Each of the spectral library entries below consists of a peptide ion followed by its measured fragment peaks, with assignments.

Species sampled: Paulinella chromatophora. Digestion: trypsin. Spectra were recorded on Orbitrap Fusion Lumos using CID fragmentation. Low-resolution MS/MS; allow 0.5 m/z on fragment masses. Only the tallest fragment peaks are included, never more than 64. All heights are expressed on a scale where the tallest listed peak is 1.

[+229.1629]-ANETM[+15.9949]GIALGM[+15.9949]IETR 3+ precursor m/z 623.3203
276.17 / 0.107 <y2>
376.32 / 0.049
387.58 / 0.041
396.72 / 0.025
405.34 / 0.090 <y3>
416.18 / 0.020
418.33 / 0.050 <y7^2>
425.27 / 0.130 <b6^2>
447.16 / 0.032
453.97 / 0.058
459.14 / 0.026
467.89 / 0.202
475.24 / 0.021
481.77 / 0.323 <b7^2>
482.46 / 0.064
508.48 / 0.034
510.29 / 0.030 <y9^2>
516.81 / 0.040
517.48 / 1.000 <b8^2>
519.16 / 0.018
538.74 / 0.023 <y10^2>
560.23 / 0.019
573.90 / 0.513 <b9^2>
575.04 / 0.031
579.98 / 0.036
591.32 / 0.022
602.30 / 0.261 <b10^2>
608.91 / 0.022
611.37 / 0.130
612.24 / 0.041
614.26 / 0.033
617.00 / 0.021
617.65 / 0.023
645.19 / 0.028
660.97 / 0.029
665.30 / 0.102 <y5>
666.40 / 0.040 <y5+i>
675.90 / 0.099 <b11^2>
690.38 / 0.019
704.19 / 0.030
718.21 / 0.019
722.30 / 0.687 <y6>
723.31 / 0.198 <y6+i>
724.45 / 0.028
732.52 / 0.153 <b12^2>
787.66 / 0.026
792.26 / 0.048 <b5>
793.28 / 0.019 <b5+i>
796.94 / 0.113 <b13^2>
835.41 / 0.203 <y7>
836.39 / 0.039 <y7+i>
847.44 / 0.052 <b14^2>
848.02 / 0.026
849.36 / 0.158 <b6>
850.39 / 0.045 <b6+i>
855.58 / 0.034
856.92 / 0.021
906.44 / 0.281 <y8>
907.41 / 0.061 <y8+i>
962.40 / 0.079 <b7>
963.35 / 0.043 <b7+i>
1033.41 / 0.110 <b8>
1034.23 / 0.047 <b8+i>
1146.40 / 0.023
Est. probability: 99%

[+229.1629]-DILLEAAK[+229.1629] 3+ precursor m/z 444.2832
224.06 / 0.025
230.26 / 0.051
243.07 / 0.034
259.67 / 0.142 <y3^2>
314.26 / 0.018
315.25 / 0.086 <y4-H2O^2>
324.22 / 0.081 <y4^2>
324.89 / 0.022
329.64 / 0.011
342.90 / 0.138 <b4^2>
359.19 / 0.016
375.30 / 0.010
375.84 / 0.033
376.34 / 0.622 <y1>
377.26 / 0.072 <y1+i>
380.68 / 0.032 <y5^2>
385.85 / 0.015
393.20 / 0.015
394.59 / 0.011
400.34 / 0.011
407.36 / 1.000 <b5^2>
413.87 / 0.020
416.31 / 0.028
426.20 / 0.019
429.28 / 0.024 <y2-H2O>
435.02 / 0.025
435.64 / 0.024
436.35 / 0.013
437.98 / 0.013
438.49 / 0.036
477.71 / 0.012
478.35 / 0.695 <b7^2>
491.20 / 0.019
500.30 / 0.018
505.11 / 0.014
518.28 / 0.181 <y3>
571.34 / 0.111 <b3>
572.37 / 0.021 <b3+i>
574.17 / 0.011
584.20 / 0.011
585.93 / 0.022
586.66 / 0.011
607.30 / 0.019
629.31 / 0.016
642.92 / 0.011
647.27 / 0.021 <y4>
684.32 / 0.177 <b4>
684.88 / 0.028
685.50 / 0.023
770.37 / 0.031
771.19 / 0.016
812.57 / 0.010
813.37 / 0.165 <b5>
813.99 / 0.038
814.52 / 0.029
815.28 / 0.015
Est. probability: 99%

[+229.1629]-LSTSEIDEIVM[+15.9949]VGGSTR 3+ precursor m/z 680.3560
245.08 / 0.043
247.15 / 0.035
276.14 / 0.066 <y2>
363.15 / 0.162 <y3>
411.84 / 0.081 <y8^2>
420.24 / 0.447 <y4>
421.21 / 0.104 <y4+i>
430.98 / 0.053
459.22 / 0.100 <y5-H2O or y9-H2O^2>
477.24 / 0.676 <y5>
478.24 / 0.158 <y5+i>
488.33 / 0.054
532.72 / 0.033 <y10^2>
552.76 / 0.137 <b8^2>
553.36 / 0.132
558.29 / 0.033 <y6-H2O>
576.34 / 0.234 <y6>
577.27 / 0.078 <y6+i>
595.56 / 0.044
609.27 / 0.273 <b9^2>
609.83 / 0.272
653.55 / 0.042
658.76 / 0.313 <b10^2>
659.43 / 0.403
660.35 / 0.042
668.65 / 1.000
670.26 / 0.049
705.33 / 0.057 <y7-H2O>
723.37 / 0.296 <y7>
724.42 / 0.103 <y7+i>
732.27 / 0.471 <b11^2>
733.03 / 0.675
747.35 / 0.090 <b5>
768.07 / 0.067
773.24 / 0.048
781.77 / 0.305 <b12^2>
782.48 / 0.557
810.30 / 0.257 <b13^2>
811.05 / 0.533
822.33 / 0.304 <y8>
823.31 / 0.142 <y8+i>
824.26 / 0.043
838.86 / 0.117 <b14^2>
839.59 / 0.148
855.44 / 0.064
860.52 / 0.091 <b6>
861.40 / 0.038 <b6+i>
882.38 / 0.039 <b15^2>
883.08 / 0.075
884.04 / 0.056
923.83 / 0.033
924.39 / 0.050
933.51 / 0.035
935.35 / 0.051 <y9>
941.50 / 0.044
942.34 / 0.034
943.67 / 0.044
1104.48 / 0.145 <b8>
1105.63 / 0.146
1217.58 / 0.115 <b9>
1218.50 / 0.107 <b9+i>
1219.46 / 0.040
1316.69 / 0.057 <b10>
1317.68 / 0.064
Est. probability: 99%

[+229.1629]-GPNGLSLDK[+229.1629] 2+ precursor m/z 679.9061
230.18 / 0.195
231.28 / 0.016
248.25 / 0.017
259.15 / 0.024 <a1>
287.18 / 0.082 <b1>
359.33 / 0.025 <y1-NH3>
376.31 / 0.967 <y1>
376.97 / 0.039
377.40 / 0.049
383.36 / 0.017
401.29 / 0.024
473.29 / 0.022 <y2-H2O>
474.34 / 0.018
491.30 / 0.117 <y2>
492.28 / 0.019 <y2+i>
498.30 / 0.079 <b3>
499.15 / 0.025 <b3+i>
504.08 / 0.016
527.83 / 0.036 <y8-H2O^2>
536.93 / 0.044 <y8^2>
555.28 / 0.044 <b4>
601.60 / 0.044
604.29 / 0.070 <y3>
640.36 / 0.082 <a5>
647.79 / 0.056
658.50 / 0.245
661.87 / 0.016
665.65 / 0.027
668.28 / 0.160 <b5>
669.35 / 0.040 <b5+i>
671.28 / 0.727 <prec-H2O^2>
691.40 / 0.134 <y4>
692.22 / 0.046 <y4+i>
755.32 / 0.065 <b6>
804.55 / 0.054 <y5>
826.34 / 0.018
840.60 / 0.033 <a7>
850.46 / 0.035 <b7-H2O>
861.57 / 0.116 <y6>
868.63 / 0.117 <b7>
886.31 / 0.027
940.42 / 0.018
941.40 / 0.019
958.48 / 0.017
966.48 / 0.028 <b8-NH3>
975.79 / 0.018
982.96 / 0.028
983.52 / 1.000 <b8>
984.58 / 0.237 <b8+i>
985.99 / 0.036
1001.51 / 0.090
1002.53 / 0.018
1072.59 / 0.151 <y8>
1073.60 / 0.045 <y8+i>
1129.63 / 0.174
1130.65 / 0.046
1183.53 / 0.084
1184.58 / 0.046
1185.63 / 0.022
1200.66 / 0.317
1201.58 / 0.571
1202.52 / 0.291
1203.61 / 0.154
1204.61 / 0.057
Est. probability: 99%

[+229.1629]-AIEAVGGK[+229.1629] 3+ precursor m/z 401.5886
175.13 / 0.016
217.18 / 0.021 <y2^2>
230.17 / 0.012
245.20 / 0.013
245.74 / 0.251 <y3^2>
246.43 / 0.014
272.07 / 0.014
279.27 / 0.013
281.22 / 0.026
286.65 / 0.012
295.29 / 0.076 <y4^2>
307.87 / 0.094 <b4^2>
309.21 / 0.023
321.98 / 0.020
326.14 / 0.013
330.43 / 0.014
343.25 / 0.033
348.23 / 0.059 <b5-H2O^2>
348.94 / 0.014
356.35 / 0.010
357.40 / 1.000 <b5^2>
358.85 / 0.015
364.64 / 0.033
365.23 / 0.013
371.77 / 0.021
372.30 / 0.022
372.77 / 0.019
374.04 / 0.015
376.41 / 0.233
378.56 / 0.213
380.33 / 0.013
380.89 / 0.025
385.20 / 0.031
385.90 / 0.715 <b6^2>
387.65 / 0.021
389.26 / 0.014
389.83 / 0.037
392.78 / 0.032
395.62 / 0.124
414.13 / 0.110 <b7^2 or b2>
415.19 / 0.020
433.27 / 0.333 <y2>
434.33 / 0.041 <y2+i>
447.33 / 0.112
448.22 / 0.040
472.12 / 0.017
478.59 / 0.023
489.30 / 0.015
490.26 / 0.681 <y3>
491.27 / 0.116 <y3+i>
509.23 / 0.012
528.62 / 0.011
529.26 / 0.013
543.35 / 0.011
557.21 / 0.014
585.27 / 0.014
613.83 / 0.014
614.31 / 0.287 <b4>
615.12 / 0.100 <b4+i>
642.33 / 0.024
643.36 / 0.023
695.26 / 0.011
713.34 / 0.098 <b5>
714.39 / 0.024 <b5+i>
Est. probability: 99%